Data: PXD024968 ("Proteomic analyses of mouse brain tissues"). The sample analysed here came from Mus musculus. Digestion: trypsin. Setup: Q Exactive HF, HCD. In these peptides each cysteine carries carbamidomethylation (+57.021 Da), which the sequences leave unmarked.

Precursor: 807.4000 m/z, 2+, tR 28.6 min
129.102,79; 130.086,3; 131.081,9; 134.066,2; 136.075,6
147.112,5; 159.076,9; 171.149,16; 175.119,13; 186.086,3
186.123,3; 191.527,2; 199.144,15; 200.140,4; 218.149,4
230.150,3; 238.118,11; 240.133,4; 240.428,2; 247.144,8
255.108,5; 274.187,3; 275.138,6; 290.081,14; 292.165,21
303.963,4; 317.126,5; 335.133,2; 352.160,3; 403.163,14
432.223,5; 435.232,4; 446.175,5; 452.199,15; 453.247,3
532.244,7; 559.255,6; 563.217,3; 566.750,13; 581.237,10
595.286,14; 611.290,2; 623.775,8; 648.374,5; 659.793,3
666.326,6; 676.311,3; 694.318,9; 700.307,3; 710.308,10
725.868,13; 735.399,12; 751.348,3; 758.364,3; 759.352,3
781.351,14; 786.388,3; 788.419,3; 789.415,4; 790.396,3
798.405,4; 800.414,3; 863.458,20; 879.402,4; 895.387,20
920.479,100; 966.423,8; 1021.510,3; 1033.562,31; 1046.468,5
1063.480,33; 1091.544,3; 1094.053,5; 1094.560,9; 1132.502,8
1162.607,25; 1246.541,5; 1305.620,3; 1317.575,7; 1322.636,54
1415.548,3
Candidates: {"YKCEIGGASSSSIVR": 0.99}
Modified residues: only the fixed ones
Backbone bonds with an ion: 9 of 14
Source protein: Obscurin (Obscn, A2AAJ9)
Position in protein: 3597-3611
Organism: Mus musculus
Neutral mass: 1612.785 Da
Order not fixed by the main ion series: G7-A8, S9-I13
Assigned peaks:
* 175.119 = y1
* 274.187 = y2
* 735.399 = y7
* 863.458 = y9
* 920.479 = y10
* 1033.562 = y11
* 1162.607 = y12
* 1322.636 = y13
* 725.868 = y14(2+)
* 292.165 = b2
* 452.199 = b3
* 581.237 = b4
* 694.318 = b5
* 751.348 = b6
* 879.402 = b8
* 788.419 = y8-18
* 789.415 = y8-17
* 1305.620 = y13-17
* 275.138 = b2-17
* 676.311 = b5-18
* 666.326 = a5
* 131.081 = internal-AS-28
* 159.076 = internal-AS
* 186.086 = internal-GGA
* 290.081 = internal-CE
* 403.163 = internal-CEI
* 136.075 = imm(Y)